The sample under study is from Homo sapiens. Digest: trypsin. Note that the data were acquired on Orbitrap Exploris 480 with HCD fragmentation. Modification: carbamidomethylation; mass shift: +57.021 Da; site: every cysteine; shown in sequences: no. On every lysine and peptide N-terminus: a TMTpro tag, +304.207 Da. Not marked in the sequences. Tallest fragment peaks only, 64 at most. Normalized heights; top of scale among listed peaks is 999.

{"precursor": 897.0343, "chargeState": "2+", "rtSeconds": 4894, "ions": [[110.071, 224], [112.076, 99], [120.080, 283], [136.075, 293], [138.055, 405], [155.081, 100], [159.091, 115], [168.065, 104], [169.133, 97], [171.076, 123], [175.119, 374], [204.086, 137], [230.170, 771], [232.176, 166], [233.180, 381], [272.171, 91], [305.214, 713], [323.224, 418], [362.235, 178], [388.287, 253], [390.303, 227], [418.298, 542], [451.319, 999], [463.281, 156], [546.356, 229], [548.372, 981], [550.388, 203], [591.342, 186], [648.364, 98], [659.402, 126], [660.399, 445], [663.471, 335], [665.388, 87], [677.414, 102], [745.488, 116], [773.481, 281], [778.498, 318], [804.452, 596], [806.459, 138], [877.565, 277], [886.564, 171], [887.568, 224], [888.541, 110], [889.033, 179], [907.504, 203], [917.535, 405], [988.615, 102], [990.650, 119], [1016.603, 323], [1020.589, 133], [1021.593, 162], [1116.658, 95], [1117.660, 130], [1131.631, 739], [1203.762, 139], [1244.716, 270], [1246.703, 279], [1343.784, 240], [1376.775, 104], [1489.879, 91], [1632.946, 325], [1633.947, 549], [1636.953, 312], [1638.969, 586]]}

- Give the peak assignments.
  y1 = 451.319, y2 = 548.372, y3 = 677.414, y4 = 806.459, y5 = 907.504, y6 = 1020.589, b1 = 418.298, b2 = 546.356, b3 = 660.399, b4 = 773.481, b5 = 886.564, b7 = 1116.658, y3-H2O = 659.402, a1 = 390.303, a4 = 745.488, tag ion = 305.214, y6 13C = 1021.593, b7 13C = 1117.660

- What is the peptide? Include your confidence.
  * IQNILTEEPK: 99%

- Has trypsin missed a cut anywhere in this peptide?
  No missed sites.

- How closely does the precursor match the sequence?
  Referenced to the computed m/z of 897.0368, the error is -2.8 ppm.

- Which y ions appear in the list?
  y1, y2, y3, y4, y5 and y6.